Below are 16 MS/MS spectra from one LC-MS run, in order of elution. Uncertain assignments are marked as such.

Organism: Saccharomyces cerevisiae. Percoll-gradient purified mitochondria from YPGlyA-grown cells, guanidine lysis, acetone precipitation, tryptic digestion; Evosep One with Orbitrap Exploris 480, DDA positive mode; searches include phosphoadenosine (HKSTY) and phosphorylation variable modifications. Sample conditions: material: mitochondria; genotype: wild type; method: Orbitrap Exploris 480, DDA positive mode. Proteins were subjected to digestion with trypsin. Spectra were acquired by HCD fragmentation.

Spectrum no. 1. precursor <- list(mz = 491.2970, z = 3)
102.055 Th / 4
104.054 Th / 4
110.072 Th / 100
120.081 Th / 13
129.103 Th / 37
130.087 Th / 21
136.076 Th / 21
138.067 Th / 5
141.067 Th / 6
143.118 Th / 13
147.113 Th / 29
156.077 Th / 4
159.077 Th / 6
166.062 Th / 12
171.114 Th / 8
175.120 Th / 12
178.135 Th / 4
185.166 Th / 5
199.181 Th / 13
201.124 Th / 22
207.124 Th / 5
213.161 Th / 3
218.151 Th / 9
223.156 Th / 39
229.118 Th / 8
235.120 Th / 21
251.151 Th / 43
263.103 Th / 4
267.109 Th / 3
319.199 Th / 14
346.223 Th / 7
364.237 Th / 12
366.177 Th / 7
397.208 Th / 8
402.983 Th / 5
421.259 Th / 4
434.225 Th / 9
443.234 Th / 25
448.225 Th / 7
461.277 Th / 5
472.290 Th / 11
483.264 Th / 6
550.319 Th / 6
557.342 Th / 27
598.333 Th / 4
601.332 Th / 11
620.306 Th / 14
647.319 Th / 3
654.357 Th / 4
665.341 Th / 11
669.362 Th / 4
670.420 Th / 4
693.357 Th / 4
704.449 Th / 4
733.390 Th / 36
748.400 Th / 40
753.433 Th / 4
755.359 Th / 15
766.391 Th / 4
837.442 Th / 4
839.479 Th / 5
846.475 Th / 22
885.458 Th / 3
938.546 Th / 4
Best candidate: AVLHLVAVAHSAGVK
Match confidence: 95%
Protein: Dihydroxy-acid dehydratase, mitochondrial (ILV3, P39522) | Protein positions: 300-314 | Measured neutral mass: 1470.869 Da | Cleavage: one end was not made by the enzyme
Matched peaks:
ion	m/z
immonium H	110.072
y1-H2O	129.103
y1-NH3	130.087
a2	143.118
y1	147.113
b2	171.114
int(LHL)	364.237
b4	421.259
y5	461.277
y6	598.333
b7	704.449
y9	839.479
y10	938.546

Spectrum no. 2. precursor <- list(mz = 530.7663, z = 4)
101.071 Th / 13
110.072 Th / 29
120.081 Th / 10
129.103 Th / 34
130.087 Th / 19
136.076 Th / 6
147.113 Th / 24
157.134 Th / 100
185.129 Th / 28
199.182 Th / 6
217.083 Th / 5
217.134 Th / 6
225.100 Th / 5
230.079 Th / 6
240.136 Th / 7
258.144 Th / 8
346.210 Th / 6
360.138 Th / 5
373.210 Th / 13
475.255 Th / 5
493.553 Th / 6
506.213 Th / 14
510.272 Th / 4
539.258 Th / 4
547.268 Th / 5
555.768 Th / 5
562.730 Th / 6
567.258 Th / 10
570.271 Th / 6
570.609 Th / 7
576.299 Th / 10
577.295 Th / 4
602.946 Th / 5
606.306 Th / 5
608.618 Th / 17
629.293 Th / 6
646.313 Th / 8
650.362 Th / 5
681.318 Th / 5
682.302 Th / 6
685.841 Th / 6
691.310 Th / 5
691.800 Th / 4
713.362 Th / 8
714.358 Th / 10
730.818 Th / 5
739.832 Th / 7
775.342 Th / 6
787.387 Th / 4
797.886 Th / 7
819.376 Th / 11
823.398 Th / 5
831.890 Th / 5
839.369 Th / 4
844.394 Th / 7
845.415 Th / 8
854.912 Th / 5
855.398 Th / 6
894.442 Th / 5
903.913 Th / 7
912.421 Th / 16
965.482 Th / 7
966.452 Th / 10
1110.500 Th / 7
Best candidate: ALLNNSHLFHQ[Deamidated]MHTEAQK
Match confidence: 85%
Alternative assignments: ALLNN[Deamidated]SHLFHQMHTEAQK - 5%
Positional isomers that this scan does not fully resolve.
Protein: Dihydrolipoyl dehydrogenase, mitochondrial (LPD1, P09624) | Protein positions: 75-92 | Measured neutral mass: 2119.036 Da
Matched peaks under the best match:
ion	m/z
immonium Q	101.071
immonium H	110.072
immonium F	120.081
y1-H2O	129.103
y1-NH3	130.087
y1	147.113
a2	157.134
b2	185.129
int(SH)	225.100
y2-NH3	258.144
y3	346.210
y4	475.255
y9++	555.768
y14+++	570.271
y14+++ isotope	570.609
y5	576.299
y10++	629.293
y11++	685.841
y6	713.362
y13++	797.886
b14++	823.398
y7	844.394
y14++	854.912
y9	1110.500

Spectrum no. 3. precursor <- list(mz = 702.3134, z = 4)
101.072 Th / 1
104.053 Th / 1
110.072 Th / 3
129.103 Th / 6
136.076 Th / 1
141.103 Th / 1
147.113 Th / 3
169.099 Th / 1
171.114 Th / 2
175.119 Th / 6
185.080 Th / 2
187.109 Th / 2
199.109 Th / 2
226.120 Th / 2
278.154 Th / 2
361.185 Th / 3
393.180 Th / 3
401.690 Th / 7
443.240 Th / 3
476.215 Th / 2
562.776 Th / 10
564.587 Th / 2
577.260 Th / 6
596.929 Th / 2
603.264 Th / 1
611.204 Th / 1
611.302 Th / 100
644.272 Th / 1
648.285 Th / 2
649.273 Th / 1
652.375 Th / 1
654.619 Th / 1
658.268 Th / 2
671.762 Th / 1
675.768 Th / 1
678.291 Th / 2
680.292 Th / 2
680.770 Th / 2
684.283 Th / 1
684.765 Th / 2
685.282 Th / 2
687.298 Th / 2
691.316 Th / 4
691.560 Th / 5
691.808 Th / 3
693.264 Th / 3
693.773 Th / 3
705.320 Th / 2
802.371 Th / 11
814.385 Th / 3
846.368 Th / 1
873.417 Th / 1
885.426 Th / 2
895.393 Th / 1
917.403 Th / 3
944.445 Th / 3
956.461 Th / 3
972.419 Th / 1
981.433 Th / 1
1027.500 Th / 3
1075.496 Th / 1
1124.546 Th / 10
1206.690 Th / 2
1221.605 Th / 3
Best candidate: TPHEIQEANSVDMSALKDPQTDADR plus a calcium ion in place of two protons (+37.947 Da), site not determined
Match confidence: 40%
Measured neutral mass: 2805.224 Da
Matched peaks:
ion	m/z
immonium Q	101.072
immonium M	104.053
immonium H	110.072
a2	171.114
y1	175.119
b2	199.109
y3	361.185
y7-NH3++	393.180
y7++	401.690
y4	476.215
y5	577.260
b12-NH3++	671.762
y6	705.320
y7	802.371
y8	917.403

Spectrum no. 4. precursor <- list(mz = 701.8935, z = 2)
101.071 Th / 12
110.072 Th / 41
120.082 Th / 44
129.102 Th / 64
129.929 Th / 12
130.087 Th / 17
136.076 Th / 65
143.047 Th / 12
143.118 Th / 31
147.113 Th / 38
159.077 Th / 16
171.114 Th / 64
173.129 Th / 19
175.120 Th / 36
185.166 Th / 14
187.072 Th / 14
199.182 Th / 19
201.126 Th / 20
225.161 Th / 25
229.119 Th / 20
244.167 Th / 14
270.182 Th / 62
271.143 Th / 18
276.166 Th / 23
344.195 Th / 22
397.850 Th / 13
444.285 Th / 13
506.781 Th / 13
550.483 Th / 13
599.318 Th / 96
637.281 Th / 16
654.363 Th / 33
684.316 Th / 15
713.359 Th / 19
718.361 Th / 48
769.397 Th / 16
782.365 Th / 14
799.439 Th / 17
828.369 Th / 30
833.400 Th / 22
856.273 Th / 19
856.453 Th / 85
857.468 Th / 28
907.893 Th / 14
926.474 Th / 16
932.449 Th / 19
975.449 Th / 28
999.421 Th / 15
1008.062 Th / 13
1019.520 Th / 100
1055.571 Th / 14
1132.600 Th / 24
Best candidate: VAVIYGSLPPETR isolated at M+1
Match confidence: 99%
Protein: ATP-dependent RNA helicase SUV3, mitochondrial (SUV3, P32580) | Protein positions: 427-439 | Measured neutral mass: 1401.772 Da (M+1 peak)
Matched peaks:
ion	m/z
immonium Y	136.076
a2	143.118
b2	171.114
int(SL-CO)	173.129
y1	175.120
int(SL)	201.126
b3	270.182
y2	276.166
y5	599.318
y7	799.439
y8	856.453
y9	1019.520
y10	1132.600

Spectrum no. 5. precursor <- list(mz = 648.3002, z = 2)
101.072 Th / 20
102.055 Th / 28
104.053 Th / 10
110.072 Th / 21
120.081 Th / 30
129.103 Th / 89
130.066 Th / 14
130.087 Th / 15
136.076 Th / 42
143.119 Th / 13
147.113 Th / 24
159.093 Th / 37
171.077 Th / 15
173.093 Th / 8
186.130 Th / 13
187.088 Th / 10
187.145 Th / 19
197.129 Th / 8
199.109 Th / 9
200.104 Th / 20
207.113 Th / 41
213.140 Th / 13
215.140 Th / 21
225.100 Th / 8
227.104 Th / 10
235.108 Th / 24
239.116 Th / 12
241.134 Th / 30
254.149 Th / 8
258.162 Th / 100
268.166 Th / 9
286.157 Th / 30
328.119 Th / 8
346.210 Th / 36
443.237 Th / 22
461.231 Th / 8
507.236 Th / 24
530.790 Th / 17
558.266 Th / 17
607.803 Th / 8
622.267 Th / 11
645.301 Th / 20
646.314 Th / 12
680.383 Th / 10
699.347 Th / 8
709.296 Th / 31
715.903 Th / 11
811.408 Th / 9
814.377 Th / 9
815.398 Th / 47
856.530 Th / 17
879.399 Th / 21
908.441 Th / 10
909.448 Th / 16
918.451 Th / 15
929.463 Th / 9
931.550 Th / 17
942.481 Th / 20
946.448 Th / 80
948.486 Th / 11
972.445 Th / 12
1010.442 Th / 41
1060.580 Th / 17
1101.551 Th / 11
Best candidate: WVMGLSN[Deamidated]GQM[Oxidation]R
Match confidence: 75%
Measured neutral mass: 1294.586 Da
Matched peaks:
ion	m/z
immonium Q	101.072
immonium M	104.053
immonium W	159.093
a2	258.162
b2	286.157
y4-CH4SO	443.237
y4	507.236
y5-CH4SO	558.266
y5	622.267
y6-CH4SO	645.301
y6	709.296
y8-CH4SO	815.398
y8	879.399
y9-CH4SO	946.448
y9	1010.442

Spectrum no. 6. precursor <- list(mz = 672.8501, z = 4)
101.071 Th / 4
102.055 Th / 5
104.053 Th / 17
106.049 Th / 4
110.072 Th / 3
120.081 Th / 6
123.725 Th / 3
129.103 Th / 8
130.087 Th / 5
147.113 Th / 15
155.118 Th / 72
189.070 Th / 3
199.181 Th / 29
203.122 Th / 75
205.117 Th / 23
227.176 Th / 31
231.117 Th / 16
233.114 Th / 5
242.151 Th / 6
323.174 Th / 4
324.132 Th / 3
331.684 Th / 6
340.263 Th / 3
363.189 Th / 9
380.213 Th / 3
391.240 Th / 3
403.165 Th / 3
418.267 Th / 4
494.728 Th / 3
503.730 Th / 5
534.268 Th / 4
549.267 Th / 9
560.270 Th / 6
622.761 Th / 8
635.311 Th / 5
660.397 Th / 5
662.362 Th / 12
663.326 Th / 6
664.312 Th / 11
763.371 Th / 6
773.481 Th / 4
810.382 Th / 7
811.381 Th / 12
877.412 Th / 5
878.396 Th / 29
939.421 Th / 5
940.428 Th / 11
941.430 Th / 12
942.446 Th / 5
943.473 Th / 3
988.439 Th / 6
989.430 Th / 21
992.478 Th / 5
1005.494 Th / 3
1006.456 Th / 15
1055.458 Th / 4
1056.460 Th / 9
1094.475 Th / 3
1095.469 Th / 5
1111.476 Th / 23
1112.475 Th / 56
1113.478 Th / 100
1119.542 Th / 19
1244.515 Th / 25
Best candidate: KPIHADPPSFAEQSTSAEILETGIK and a sodium ion in place of a proton (+21.982 Da), position not fixed by the fragments
Match confidence: 40%
Measured neutral mass: 2687.371 Da
Matched peaks:
ion	m/z
immonium Q	101.071
immonium E	102.055
immonium H	110.072
immonium F	120.081
y1-H2O	129.103
y1-NH3	130.087
y1	147.113
b6-NH3++	323.174
b6++	331.684
b7++	380.213
y4	418.267
y6	660.397
b6	662.362
y7	773.481
b23+++	810.382
y19-NH3++	1005.494

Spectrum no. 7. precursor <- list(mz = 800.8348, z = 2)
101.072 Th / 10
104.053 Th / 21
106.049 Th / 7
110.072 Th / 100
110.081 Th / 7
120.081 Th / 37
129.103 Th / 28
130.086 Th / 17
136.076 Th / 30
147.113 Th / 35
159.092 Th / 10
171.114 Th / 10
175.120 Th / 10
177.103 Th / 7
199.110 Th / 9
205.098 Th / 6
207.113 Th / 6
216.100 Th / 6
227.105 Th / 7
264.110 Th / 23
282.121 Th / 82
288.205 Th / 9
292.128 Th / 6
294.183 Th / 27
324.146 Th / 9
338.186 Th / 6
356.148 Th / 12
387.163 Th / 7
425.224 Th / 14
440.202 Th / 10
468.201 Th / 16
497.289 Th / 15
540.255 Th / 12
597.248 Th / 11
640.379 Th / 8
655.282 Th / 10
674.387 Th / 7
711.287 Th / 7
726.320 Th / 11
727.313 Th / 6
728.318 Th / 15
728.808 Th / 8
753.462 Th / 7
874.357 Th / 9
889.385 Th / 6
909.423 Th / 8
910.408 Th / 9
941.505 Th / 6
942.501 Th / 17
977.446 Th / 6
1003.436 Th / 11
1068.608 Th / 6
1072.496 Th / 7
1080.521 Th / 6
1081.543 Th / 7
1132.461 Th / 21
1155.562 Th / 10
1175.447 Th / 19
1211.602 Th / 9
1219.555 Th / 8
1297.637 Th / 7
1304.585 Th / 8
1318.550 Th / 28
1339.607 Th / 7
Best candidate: SGHWENYADDMFK isolated at M+1
Match confidence: 99%
Protein: Threonine--tRNA ligase, mitochondrial (MST1, P07236) | Protein positions: 103-115 | Measured neutral mass: 1599.655 Da (M+1 peak)
Matched peaks:
ion	m/z
immonium M	104.053
immonium H	110.072
immonium F	120.081
y1-H2O	129.103
y1-NH3	130.086
immonium Y	136.076
y1	147.113
immonium W	159.092
b3-H2O	264.110
b3	282.121
y2	294.183
int(HW)	324.146
b6++	356.148
y3	425.224
b4	468.201
y4	540.255
b5	597.248
y5	655.282
b6	711.287
y6	726.320
y11++	728.318
b7	874.357
y7	889.385
y8	1003.436
y9	1132.461
b10	1175.447
y10	1318.550

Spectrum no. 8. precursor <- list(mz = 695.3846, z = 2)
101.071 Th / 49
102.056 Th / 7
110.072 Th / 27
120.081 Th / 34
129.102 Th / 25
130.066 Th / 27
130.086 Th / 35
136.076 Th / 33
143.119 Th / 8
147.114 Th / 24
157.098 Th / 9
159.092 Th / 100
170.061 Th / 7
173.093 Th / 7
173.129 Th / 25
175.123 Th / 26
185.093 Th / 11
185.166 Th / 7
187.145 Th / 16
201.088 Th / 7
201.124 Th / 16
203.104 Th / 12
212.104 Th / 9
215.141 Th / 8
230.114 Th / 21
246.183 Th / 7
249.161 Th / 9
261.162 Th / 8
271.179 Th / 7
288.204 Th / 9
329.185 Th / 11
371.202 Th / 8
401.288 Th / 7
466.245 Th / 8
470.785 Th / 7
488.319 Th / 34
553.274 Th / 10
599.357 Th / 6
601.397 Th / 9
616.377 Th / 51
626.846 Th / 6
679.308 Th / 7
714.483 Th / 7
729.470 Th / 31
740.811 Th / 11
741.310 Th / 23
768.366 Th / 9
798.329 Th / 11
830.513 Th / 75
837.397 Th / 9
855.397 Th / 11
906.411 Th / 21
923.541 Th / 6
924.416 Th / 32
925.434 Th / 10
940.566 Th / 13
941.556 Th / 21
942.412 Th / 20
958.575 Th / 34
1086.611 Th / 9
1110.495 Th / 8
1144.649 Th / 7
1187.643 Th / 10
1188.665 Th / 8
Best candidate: TTTDEQLLELVK
Match confidence: 90%
Protein: Enoyl-[acyl-carrier-protein] reductase, mitochondrial (ETR1, P38071) | Protein positions: 353-364 | Measured neutral mass: 1388.755 Da | Cleavage: one end was not made by the enzyme
Matched peaks:
ion	m/z
immonium Q	101.071
immonium E	102.056
y1-H2O	129.102
y1-NH3	130.086
y1	147.114
b2-H2O	185.093
b2	203.104
y2	246.183
y5	601.397
y6	714.483
y9	1086.611

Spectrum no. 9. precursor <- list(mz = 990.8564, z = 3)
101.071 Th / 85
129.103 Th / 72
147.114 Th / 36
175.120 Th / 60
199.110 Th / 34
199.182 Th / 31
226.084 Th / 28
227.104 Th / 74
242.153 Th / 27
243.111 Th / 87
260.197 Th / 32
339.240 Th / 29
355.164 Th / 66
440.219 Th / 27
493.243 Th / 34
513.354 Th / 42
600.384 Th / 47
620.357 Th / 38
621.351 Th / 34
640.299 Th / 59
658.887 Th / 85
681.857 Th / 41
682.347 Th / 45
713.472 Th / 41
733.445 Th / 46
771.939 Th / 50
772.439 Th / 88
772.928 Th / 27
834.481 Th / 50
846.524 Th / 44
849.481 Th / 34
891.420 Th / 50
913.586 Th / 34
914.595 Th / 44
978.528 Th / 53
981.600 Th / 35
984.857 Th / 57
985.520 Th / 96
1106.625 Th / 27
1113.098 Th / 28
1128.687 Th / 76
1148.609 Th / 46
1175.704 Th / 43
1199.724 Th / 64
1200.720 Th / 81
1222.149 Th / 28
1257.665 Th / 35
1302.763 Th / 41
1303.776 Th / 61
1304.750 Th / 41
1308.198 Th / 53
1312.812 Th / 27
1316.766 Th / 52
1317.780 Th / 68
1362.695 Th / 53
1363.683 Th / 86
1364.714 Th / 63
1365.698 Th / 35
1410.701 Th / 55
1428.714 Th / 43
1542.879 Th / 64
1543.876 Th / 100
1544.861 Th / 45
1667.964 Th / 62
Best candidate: QNITAFAHEQ[Deamidated]SSIPEPLKESIFNQLK
Match confidence: 80%
Measured neutral mass: 2969.547 Da
Matched peaks:
ion	m/z
a1	101.071
y1-H2O	129.103
y1	147.114
b2-NH3	226.084
b2	243.111
y2	260.197
int(PLK)	339.240
b4-NH3	440.219
y11++	658.887
y13++	771.939
y13++ isotope	772.439
y7	849.481
y8	978.528
prec-H2O+++	984.857
y9	1106.625
y19++	1113.098
y20++	1148.609
y21++	1222.149
y22++	1257.665
y23++	1308.198
y11	1316.766
y11 isotope	1317.780
y24++	1364.714
b13-H2O	1410.701
b13	1428.714
y13	1542.879
y13 isotope	1543.876

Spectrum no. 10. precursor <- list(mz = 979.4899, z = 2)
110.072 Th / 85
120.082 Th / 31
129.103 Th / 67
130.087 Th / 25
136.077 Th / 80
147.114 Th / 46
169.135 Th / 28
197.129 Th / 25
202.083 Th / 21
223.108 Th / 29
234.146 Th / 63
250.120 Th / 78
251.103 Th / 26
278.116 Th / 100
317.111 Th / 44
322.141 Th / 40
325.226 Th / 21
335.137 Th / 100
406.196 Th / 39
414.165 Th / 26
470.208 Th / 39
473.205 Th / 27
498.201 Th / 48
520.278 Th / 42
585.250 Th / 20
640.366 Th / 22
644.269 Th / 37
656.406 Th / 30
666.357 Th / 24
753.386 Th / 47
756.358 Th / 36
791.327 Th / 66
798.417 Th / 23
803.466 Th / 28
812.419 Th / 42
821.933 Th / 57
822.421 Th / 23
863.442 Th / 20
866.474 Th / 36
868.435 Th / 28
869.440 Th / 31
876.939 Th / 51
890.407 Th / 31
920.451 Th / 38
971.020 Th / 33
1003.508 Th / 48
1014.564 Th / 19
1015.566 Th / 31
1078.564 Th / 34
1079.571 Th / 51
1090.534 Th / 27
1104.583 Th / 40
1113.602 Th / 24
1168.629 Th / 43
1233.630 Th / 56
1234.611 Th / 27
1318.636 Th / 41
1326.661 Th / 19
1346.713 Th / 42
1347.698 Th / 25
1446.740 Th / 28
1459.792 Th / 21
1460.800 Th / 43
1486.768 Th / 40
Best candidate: NYGYLIETHLSFIGDSK isolated at M+1
Match confidence: 99%
Protein: RNA-binding protein RMD9, mitochondrial (RMD9, P53140) | Protein positions: 322-338 | Measured neutral mass: 1956.965 Da (M+1 peak)
Matched peaks:
ion	m/z
immonium H	110.072
immonium F	120.082
y1-H2O	129.103
y1-NH3	130.087
immonium Y	136.077
y1	147.114
y2	234.146
a2	250.120
b2	278.116
b3	335.137
y4	406.196
a4	470.208
b4	498.201
y6	666.357
y7	753.386
y8	866.474
y9	1003.508
y10	1104.583
y11	1233.630
y12	1346.713
y13	1459.792
y13 isotope	1460.800

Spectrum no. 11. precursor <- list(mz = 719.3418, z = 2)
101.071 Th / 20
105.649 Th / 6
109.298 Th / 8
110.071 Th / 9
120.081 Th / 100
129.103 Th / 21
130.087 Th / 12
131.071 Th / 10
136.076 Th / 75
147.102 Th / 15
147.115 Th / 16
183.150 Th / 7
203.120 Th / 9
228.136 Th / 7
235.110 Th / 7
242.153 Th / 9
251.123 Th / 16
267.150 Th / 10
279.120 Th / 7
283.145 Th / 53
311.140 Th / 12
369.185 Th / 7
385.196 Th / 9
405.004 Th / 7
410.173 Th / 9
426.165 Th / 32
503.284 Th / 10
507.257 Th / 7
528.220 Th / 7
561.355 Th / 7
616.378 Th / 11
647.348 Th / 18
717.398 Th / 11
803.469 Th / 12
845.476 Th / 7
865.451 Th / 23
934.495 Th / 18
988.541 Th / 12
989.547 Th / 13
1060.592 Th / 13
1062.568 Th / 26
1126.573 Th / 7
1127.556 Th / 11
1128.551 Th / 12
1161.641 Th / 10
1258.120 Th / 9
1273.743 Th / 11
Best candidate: FYDFFAGSQN[Deamidated]LK
Match confidence: 85%
Alternative assignments: FYDFFAGSQ[Deamidated]NLK - 15%
Positional isomers that this scan does not fully resolve.
Protein: Glycerol-3-phosphate dehydrogenase, mitochondrial (GUT2, P32191) | Protein positions: 177-188 | Measured neutral mass: 1436.669 Da
Matched peaks under the best match:
ion	m/z
immonium Q	101.071
immonium F	120.081
y1-H2O	129.103
y1-NH3	130.087
immonium Y	136.076
y1	147.115
a2	283.145
b2	311.140
int(DFF)	410.173
b3	426.165
y4	503.284
y6	647.348
y8	865.451
y10	1127.556
y10 isotope	1128.551

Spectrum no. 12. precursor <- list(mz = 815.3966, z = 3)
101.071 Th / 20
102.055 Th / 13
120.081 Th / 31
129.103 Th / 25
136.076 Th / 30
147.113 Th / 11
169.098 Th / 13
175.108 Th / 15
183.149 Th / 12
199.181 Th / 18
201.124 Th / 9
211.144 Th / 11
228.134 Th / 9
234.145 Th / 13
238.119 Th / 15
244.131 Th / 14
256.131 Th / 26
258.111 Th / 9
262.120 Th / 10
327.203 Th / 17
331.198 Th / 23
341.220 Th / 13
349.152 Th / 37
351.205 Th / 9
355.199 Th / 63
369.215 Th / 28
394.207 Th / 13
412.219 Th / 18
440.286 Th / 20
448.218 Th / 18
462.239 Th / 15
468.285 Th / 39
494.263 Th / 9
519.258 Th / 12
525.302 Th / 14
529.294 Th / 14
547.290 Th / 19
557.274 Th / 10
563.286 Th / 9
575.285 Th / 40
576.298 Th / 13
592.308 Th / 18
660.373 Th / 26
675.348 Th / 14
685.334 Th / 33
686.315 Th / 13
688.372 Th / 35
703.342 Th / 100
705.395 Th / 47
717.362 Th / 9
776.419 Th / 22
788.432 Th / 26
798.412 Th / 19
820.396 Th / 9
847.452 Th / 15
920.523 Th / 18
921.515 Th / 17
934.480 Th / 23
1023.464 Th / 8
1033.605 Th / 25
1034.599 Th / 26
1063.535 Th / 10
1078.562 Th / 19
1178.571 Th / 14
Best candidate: SGVYGVQEIFNADESASINDLSK isolated at M+1
Match confidence: 98%
Protein: Intermediate cleaving peptidase 55 (ICP55, P40051) | Protein positions: 157-179 | Measured neutral mass: 2443.168 Da (M+1 peak)
Matched peaks:
ion	m/z
immonium Q	101.071
immonium E	102.055
immonium F	120.081
y1-H2O	129.103
immonium Y	136.076
y1	147.113
y2	234.145
b3	244.131
b6	563.286
y5	576.298
y7	776.419
b8	820.396
y8	847.452
y9	934.480
y10	1063.535
y11	1178.571

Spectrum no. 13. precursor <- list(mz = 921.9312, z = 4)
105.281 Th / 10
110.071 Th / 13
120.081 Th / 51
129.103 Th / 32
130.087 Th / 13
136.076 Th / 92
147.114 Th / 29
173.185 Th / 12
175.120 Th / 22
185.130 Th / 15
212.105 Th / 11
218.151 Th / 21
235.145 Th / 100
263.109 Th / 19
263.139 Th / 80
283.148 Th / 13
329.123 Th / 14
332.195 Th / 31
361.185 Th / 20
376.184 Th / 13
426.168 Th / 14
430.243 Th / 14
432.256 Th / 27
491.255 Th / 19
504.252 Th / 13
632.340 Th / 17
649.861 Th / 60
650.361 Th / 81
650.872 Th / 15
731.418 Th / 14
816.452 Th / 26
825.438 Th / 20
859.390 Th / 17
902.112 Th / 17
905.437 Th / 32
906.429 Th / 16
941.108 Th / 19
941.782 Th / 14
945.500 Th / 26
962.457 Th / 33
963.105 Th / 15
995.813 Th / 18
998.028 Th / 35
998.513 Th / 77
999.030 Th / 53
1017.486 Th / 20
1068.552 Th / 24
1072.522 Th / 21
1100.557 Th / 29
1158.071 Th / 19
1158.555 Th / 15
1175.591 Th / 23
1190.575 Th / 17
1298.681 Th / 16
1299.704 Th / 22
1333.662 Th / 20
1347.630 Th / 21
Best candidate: YVLDFYGGPDDEN[Deamidated]GM[Oxidation]PTFHVDVRPALDSLDNAK
Match confidence: 35%
Measured neutral mass: 3683.696 Da
Matched peaks:
ion	m/z
immonium H	110.071
immonium F	120.081
y1-H2O	129.103
y1-NH3	130.087
immonium Y	136.076
y1	147.114
int(GGP)	212.105
y2	218.151
a2	235.145
b2	263.139
y3	332.195
int(DFY)	426.168
b4	491.255
y12++	649.861
y12++ isotope	650.361
y15++	825.438
y18++	998.028

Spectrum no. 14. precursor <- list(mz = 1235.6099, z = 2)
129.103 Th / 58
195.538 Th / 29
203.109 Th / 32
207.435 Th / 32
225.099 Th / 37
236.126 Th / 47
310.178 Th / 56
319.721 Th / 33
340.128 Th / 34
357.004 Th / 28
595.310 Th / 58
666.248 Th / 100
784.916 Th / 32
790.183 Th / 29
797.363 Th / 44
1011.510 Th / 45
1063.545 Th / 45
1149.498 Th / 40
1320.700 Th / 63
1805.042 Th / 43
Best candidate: HSDPNDPLSWPLVTLSN[Deamidated]GEVYK isolated at M+1
Match confidence: 90%
Protein: Ubiquinone biosynthesis monooxygenase COQ6, mitochondrial (COQ6, P53318) | Protein positions: 172-193 | Measured neutral mass: 2469.205 Da (M+1 peak)
Matched peaks:
ion	m/z
y1-H2O	129.103
b2	225.099
y2	310.178
b3	340.128
y5	595.310
b6	666.248
y7	797.363
y9	1011.510
b10	1149.498
y12	1320.700

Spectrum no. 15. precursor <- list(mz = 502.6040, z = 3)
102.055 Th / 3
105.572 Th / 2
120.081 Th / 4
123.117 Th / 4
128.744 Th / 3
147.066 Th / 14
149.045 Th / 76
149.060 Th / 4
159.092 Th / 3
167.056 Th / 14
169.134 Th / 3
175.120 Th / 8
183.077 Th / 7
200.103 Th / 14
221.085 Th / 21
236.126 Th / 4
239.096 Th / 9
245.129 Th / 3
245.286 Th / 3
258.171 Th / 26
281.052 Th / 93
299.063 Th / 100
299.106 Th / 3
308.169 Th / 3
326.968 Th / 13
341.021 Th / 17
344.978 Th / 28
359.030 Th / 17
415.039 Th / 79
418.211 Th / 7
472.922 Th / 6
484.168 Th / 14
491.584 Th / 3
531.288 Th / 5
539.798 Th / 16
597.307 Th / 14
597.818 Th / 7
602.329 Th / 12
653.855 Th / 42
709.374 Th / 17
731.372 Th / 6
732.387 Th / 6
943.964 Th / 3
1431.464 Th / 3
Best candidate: AQLDLVIEALNER plus a sodium ion in place of a proton (+21.982 Da), site not determined
Match confidence: 90%
Protein: Glycerol-3-phosphate dehydrogenase, mitochondrial (GUT2, P32191) | Protein positions: 130-142 | Measured neutral mass: 1504.790 Da
Matched peaks:
ion	m/z
immonium E	102.055
y1	175.120
b2-NH3	183.077
b2	200.103
y3	418.211
y4	531.288
y9++	539.798
y10++	597.307
y5	602.329
y11++	653.855
y12-NH3++	709.374

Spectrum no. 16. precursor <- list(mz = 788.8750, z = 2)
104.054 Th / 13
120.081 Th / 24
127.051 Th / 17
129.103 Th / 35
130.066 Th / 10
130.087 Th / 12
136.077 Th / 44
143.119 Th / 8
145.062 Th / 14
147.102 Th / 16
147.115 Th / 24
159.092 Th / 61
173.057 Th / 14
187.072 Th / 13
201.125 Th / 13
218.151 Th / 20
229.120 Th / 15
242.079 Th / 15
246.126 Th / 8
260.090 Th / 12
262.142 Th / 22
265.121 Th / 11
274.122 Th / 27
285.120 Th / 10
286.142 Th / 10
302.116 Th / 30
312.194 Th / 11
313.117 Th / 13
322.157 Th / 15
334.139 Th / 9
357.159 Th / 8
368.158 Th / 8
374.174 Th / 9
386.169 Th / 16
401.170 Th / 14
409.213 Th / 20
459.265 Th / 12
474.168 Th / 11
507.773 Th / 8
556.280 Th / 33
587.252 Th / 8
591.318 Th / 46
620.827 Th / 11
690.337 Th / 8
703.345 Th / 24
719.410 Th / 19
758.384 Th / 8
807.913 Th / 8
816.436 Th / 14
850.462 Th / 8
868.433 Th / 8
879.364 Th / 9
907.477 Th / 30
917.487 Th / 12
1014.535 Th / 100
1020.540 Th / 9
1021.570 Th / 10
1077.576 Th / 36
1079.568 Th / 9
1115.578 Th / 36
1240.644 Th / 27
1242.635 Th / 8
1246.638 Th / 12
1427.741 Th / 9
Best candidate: AN[Deamidated]GSMTPTLFFFDK
Match confidence: 90%
Protein: Probable transcriptional regulatory protein HAH1 (YGR021W, P53212) | Protein positions: 151-164 | Measured neutral mass: 1575.735 Da
Matched peaks:
ion	m/z
immonium M	104.054
immonium F	120.081
y1-H2O	129.103
y1-NH3	130.087
y1	147.115
b2	187.072
int(N[Deamidated]GS-H2O)	242.079
int(N[Deamidated]GS)	260.090
y2	262.142
int(PTL)	312.194
b4-H2O	313.117
y3	409.213
int(PTLF)	459.265
y8++	507.773
y4	556.280
y5	703.345
y6	816.436
y7	917.487
y8	1014.535
y9	1115.578
y10	1246.638